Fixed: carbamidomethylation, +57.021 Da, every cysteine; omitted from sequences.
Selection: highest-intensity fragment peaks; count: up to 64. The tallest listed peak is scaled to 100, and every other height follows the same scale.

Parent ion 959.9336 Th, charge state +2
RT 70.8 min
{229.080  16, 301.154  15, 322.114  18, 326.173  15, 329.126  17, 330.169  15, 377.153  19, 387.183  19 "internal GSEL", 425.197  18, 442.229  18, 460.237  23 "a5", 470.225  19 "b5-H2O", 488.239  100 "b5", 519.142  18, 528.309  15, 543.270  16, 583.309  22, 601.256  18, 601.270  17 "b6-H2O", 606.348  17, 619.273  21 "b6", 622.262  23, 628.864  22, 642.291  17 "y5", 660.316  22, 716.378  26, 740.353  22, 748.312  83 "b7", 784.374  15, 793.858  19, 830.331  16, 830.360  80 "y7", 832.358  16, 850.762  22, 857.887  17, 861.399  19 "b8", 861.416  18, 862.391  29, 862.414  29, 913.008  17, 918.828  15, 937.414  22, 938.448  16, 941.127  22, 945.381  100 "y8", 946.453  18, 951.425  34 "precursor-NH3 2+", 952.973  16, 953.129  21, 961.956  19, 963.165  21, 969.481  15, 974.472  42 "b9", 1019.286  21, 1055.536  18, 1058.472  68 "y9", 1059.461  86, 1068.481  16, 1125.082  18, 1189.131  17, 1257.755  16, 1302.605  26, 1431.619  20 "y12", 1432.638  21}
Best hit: TGSELMEILDGMDQSHR [0.90]
Mods: none | Formula: C77H127N23O30S2 | Mass error: -1.8 ppm | Intensity explained: 40% | Cleavages seen: 7 of 16 | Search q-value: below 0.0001 | Taxon: Homo sapiens | Residues whose order the peaks leave open: T1-L5, G11-M12, D13-R17

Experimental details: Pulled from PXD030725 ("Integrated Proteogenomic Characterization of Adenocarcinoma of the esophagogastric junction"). This sample is of Homo sapiens origin. Proteomic and phosphoproteomic profiling of esophagogastric junction adenocarcinoma tumors and paired normal adjacent tissues from patients. The design supports tumor versus normal adjacent tissue comparisons and comparison of proteomic subtypes among tumors. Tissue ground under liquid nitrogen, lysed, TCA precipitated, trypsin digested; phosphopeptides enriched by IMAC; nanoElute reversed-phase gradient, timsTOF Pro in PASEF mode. Recorded for this sample: material: esophagogastric junction tissue. Peptides were generated by digestion with trypsin.